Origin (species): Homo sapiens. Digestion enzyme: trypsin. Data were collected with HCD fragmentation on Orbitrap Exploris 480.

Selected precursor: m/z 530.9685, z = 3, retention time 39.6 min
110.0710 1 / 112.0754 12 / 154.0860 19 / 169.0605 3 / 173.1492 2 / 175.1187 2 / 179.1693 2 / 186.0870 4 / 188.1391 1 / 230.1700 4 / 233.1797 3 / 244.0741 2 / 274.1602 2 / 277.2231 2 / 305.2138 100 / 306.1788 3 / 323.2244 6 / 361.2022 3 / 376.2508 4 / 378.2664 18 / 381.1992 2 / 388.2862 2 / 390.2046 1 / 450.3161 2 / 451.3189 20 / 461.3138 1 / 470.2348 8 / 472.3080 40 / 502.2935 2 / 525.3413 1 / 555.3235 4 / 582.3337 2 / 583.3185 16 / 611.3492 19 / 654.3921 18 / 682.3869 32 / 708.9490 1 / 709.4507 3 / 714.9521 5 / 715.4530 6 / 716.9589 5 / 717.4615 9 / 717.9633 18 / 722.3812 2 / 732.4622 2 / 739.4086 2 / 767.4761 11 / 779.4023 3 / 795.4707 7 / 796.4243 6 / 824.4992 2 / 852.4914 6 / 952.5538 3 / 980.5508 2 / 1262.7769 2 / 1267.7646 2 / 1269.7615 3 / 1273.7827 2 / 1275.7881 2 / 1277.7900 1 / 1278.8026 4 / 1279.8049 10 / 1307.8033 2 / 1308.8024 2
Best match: RPSEIVIGQC(+57.02)K(+304.21)
Confidence: secure
Mods: carbamidomethylation on C10 and a TMTpro tag on K11; Molecular formula: C62[13C]7H120N18[15N]2O20S; Error: -3.0 ppm; Cleavages seen: 7 of 10; Taxon: Homo sapiens; Neutral mass: 1589.884 Da; Order taken from the database: R1-E4
Annotation: 305.2138 is tag ion | 306.1788 is y(2)++ | 390.2046 is y(4)-NH3++ | 451.3189 is y(1) | 470.2348 is b(4) | 555.3235 is a(5) | 583.3185 is b(5) | 611.3492 is y(2) | 654.3921 is a(6) | 682.3869 is b(6) | 722.3812 is y(3)-NH3 | 739.4086 is y(3) | 767.4761 is a(7) | 779.4023 is y(4)-NH3 | 795.4707 is b(7) | 796.4243 is y(4) | 824.4992 is a(8) | 852.4914 is b(8) | 952.5538 is a(9) | 980.5508 is b(9)